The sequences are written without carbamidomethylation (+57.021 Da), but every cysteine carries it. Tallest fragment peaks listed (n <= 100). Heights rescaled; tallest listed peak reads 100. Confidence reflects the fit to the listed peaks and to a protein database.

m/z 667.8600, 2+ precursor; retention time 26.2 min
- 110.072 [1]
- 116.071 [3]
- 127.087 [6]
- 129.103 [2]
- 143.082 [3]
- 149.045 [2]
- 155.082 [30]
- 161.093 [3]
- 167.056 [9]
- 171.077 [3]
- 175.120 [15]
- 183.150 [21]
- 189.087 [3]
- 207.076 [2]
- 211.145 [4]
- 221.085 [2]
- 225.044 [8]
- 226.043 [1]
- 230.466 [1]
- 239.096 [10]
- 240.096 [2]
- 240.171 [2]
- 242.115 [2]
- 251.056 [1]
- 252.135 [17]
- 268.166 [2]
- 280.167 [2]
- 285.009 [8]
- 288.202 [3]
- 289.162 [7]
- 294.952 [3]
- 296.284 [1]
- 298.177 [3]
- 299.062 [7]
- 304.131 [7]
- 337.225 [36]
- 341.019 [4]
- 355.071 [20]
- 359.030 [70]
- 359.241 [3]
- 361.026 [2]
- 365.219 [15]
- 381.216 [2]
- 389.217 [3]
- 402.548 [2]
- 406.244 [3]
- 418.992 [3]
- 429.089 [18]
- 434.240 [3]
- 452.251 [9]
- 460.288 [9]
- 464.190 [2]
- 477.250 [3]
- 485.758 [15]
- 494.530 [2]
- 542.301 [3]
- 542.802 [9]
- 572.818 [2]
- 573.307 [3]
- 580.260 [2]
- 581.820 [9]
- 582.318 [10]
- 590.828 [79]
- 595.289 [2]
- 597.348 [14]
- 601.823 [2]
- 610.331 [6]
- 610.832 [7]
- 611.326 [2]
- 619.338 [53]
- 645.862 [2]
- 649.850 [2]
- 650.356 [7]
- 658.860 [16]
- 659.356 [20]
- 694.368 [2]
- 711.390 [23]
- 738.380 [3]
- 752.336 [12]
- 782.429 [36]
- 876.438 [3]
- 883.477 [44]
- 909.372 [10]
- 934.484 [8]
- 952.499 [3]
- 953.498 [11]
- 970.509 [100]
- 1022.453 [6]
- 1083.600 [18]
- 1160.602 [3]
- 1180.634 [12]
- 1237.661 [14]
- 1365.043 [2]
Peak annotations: 110.072: Imm-H; 127.087: a2; 155.082: b2; 161.093: internal ST-CO; 171.077: internal ST-H2O; 175.120: y1; 183.150: internal PL-CO; 189.087: internal ST; 211.145: internal PL; 252.135: b3; 268.166: internal GPL; 280.167: internal PLS-H2O; 288.202: y2; 298.177: internal PLS; 337.225: a4; 359.241: y3; 365.219: b4; 434.240: b5-H2O; 452.251: b5; 460.288: y4; 485.758: y9++; 542.301: y10++; 581.820: y11-H2O++; 582.318: y11-NH3++; 590.828: y11++; 597.348: y5; 610.331: y12-H2O++; 610.832: y12-H2O++ 13C; 619.338: y12++; 658.860: p-H2O++; 659.356: p-NH3++; 694.368: y6-NH3; 711.390: y6; 738.380: b8; 782.429: y7; 883.477: y8; 952.499: y9-H2O; 970.509: y9; 1083.600: y10; 1160.602: b12; 1237.661: y12
Proposed sequence: PGPLSTANHTALR
Reliability: 0.99
Mods: none | Formula: C57H95N19O18 | Theoretical neutral mass: 1333.7102 Da | Species: Homo sapiens | Measured neutral mass: 1333.705 Da | Order taken from the database: none

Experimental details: Organism of origin: Homo sapiens. The digesting enzyme was trypsin. Method used for fragmentation: HCD.